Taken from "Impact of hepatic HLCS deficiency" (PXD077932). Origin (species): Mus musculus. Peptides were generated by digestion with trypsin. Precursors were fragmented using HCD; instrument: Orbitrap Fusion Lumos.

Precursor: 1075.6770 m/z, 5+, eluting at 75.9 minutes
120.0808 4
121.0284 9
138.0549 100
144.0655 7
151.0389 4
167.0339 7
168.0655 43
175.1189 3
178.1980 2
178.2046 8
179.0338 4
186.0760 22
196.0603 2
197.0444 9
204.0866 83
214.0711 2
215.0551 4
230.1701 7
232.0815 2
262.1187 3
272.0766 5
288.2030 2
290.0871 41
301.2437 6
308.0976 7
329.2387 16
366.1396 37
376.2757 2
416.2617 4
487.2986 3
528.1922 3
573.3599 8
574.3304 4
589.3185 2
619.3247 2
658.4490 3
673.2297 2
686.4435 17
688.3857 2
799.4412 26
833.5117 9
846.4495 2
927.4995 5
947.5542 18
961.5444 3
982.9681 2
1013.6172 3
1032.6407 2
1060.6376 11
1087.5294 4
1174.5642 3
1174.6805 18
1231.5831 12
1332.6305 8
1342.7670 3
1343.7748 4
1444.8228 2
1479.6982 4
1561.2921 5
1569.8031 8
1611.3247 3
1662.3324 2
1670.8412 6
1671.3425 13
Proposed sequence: not identified